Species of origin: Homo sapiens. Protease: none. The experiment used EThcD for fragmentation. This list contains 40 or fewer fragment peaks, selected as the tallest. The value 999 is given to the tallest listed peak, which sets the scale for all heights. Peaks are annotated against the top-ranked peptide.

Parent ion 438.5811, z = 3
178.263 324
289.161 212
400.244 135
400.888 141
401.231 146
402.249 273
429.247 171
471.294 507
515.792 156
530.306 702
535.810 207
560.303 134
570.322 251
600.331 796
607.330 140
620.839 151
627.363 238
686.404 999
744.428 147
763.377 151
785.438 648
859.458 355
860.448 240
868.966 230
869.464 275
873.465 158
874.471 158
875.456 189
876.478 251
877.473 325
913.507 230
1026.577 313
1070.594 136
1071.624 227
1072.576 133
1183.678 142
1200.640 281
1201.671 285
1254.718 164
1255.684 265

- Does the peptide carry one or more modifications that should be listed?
  The answer is no.

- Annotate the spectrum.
  401.231 y6²⁺
785.438 z6
913.507 z7 +Q
1026.577 z8 +L
289.161 c2 +DR
402.249 c3 +L
530.306 c4 +Q
686.404 c5 +R
471.294 c7²⁺ +RV
535.810 c8²⁺ +E
600.331 c9²⁺ +E

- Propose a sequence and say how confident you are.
  DRLQRRVEEL
ID confidence: almost certain, 99%

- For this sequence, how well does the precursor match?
  By calculation the m/z is 438.5810, which means an error of +0.2 ppm.

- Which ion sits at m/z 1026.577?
  You are looking at z8 at m/z 1026.577, which corresponds to the last 8 residues (LQRRVEEL), charge 1+.